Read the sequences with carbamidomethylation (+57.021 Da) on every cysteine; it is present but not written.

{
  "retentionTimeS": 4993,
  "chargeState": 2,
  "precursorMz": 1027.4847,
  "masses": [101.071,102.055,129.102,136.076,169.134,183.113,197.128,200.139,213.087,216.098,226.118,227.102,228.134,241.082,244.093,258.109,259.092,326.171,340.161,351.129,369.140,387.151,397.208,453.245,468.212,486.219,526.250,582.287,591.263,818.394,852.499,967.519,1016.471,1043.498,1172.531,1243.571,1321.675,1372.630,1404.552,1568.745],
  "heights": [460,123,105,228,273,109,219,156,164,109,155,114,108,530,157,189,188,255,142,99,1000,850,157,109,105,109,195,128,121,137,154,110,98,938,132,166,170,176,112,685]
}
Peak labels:
ion	m/z
Q immonium	101.071
a1	102.055
y1-H2O	129.102
int VP-CO	169.134
int VP	197.128
y2-H2O	200.139
int PQ	226.118
int EP	227.102
int QV	228.134
b2-H2O	241.082
int EQ	258.109
b2	259.092
int PVE	326.171
int PQN	340.161
b3-H2O	369.140
b3	387.151
int PVEA	397.208
int PQNI	453.245
b4-H2O	468.212
b4	486.219
int PVEAE	526.250
int PQNIE	582.287
y5	591.263
y7	818.394
y9	1043.498
y10	1172.531
y11	1243.571
y12	1372.630
y14	1568.745
Sequences that fit:
#1 EEQVPVEAEPQNIEDEAK (confidence 0.99)
Modifications: none | Matched intensity: 84% | Organism: Homo sapiens | Neutral mass: 2052.955 Da | Residues the ladder does not order: P5-V6, P10-Q11, N12-I13, E14-K18

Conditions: Sample origin: Homo sapiens. Conditions of this sample: material: breast tumour tissue (FFPE) spiked with super-SILAC mix. Precursors were fragmented using HCD.